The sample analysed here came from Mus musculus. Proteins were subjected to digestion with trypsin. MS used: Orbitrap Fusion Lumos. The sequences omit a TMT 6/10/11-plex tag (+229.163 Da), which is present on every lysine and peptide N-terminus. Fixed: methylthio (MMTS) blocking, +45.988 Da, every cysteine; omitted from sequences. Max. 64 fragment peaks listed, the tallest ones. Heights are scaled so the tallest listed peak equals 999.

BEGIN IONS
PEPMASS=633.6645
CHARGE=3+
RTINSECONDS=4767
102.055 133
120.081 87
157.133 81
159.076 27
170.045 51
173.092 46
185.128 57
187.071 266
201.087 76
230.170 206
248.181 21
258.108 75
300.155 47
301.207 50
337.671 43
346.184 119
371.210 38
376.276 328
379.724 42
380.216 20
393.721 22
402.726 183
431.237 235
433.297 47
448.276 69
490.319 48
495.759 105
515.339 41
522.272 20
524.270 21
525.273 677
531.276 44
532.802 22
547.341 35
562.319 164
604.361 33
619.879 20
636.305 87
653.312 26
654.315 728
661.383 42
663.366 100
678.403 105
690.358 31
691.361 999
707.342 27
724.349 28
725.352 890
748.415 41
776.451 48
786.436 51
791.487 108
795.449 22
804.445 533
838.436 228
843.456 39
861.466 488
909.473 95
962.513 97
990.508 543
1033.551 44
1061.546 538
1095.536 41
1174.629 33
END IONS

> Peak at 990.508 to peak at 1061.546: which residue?
Gap: 71.038 | Match: alanine (A) | Residue mass: 71.037

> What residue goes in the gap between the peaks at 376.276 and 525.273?
The separation is 148.997, consistent with cysteine (C) with methylthio (MMTS) blocking at residue mass 148.997.

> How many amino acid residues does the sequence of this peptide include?
13 amino acid residues.

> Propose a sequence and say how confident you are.
AFNELGEALAECK, near certain

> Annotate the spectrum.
{"102.055": "immonium E", "120.081": "immonium F", "157.133": "int(AL-CO)", "159.076": "int(GE-CO)", "173.092": "int(EA-CO)", "185.128": "int(AL)", "187.071": "int(GE)", "201.087": "int(EA)", "230.170": "cleaved tag", "258.108": "int(GEA)", "300.155": "int(ELG)", "301.207": "b1", "376.276": "y1", "448.276": "b2", "525.273": "y2", "562.319": "b3", "636.305": "y3-H2O", "654.315": "y3", "663.366": "a4", "691.361": "b4", "707.342": "y4-H2O", "725.352": "y4", "776.451": "a5", "786.436": "b5-H2O", "804.445": "b5", "838.436": "y5", "843.456": "b6-H2O", "861.466": "b6", "909.473": "y6", "962.513": "a7", "990.508": "b7", "1033.551": "a8", "1061.546": "b8", "1095.536": "y8", "1174.629": "b9"}

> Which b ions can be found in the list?
b1, b2, b3, b4, b5, b6, b7, b8 and b9.

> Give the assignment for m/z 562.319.
That peak, m/z 562.319, is b3: the first 3 residues (AFN), charge 1+.

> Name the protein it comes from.
Myosin-binding protein C, fast-type (Mybpc2, Q5XKE0), residues 1117 to 1129.

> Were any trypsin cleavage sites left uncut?
Count: 0.